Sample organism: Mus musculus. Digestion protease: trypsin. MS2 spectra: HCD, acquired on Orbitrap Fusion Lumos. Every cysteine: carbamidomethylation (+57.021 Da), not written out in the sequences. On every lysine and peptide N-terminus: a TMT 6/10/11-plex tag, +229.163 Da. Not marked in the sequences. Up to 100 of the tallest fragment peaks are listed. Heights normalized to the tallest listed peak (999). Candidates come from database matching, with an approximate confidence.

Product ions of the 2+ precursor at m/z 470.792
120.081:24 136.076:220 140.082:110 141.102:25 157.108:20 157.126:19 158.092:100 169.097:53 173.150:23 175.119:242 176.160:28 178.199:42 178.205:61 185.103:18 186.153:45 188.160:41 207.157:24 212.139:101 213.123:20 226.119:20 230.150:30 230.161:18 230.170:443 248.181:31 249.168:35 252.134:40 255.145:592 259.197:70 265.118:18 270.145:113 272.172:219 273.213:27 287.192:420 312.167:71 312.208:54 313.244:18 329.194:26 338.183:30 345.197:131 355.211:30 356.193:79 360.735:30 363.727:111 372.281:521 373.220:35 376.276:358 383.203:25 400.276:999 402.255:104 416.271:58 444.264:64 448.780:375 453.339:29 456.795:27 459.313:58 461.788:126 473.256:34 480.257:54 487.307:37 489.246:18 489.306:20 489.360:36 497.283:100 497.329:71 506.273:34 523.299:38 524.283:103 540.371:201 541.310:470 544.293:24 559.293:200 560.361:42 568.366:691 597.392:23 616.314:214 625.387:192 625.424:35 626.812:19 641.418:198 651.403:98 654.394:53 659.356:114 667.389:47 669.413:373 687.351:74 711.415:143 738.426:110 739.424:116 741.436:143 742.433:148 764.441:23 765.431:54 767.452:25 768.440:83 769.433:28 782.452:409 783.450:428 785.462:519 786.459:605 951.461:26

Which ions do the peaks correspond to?
175.119 = y1 | 272.172 = y2 | 373.220 = y3 | 541.310 = y5 | 654.394 = y6 | 287.192 = b1 | 400.276 = b2 | 497.329 = b3 | 568.366 = b4 | 669.413 = b5 | 157.108 = y1-18 | 158.092 = y1-17 | 255.145 = y2-17 | 355.211 = y3-18 | 356.193 = y3-17 | 523.299 = y5-18 | 524.283 = y5-17 | 651.403 = b5-18 | 259.197 = a1 | 372.281 = a2 | 540.371 = a4 | 641.418 = a5 | 461.788 = p-18^2 | 141.102 = internal-PA-28 | 169.097 = internal-PA | 252.134 = internal-PAT-18 | 270.145 = internal-PAT | 230.170 = tag ion

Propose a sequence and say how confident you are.
1. GIPATPR: very high, 99%

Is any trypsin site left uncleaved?
No missed sites.

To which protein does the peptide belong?
Glycogen debranching enzyme (Agl, F8VPN4), residues 1273 to 1279.

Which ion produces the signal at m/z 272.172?
The ion at m/z 272.172 is y2, corresponding to the last 2 residues (PR), charge 1+.

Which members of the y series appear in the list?
y1, y2, y3, y5 and y6.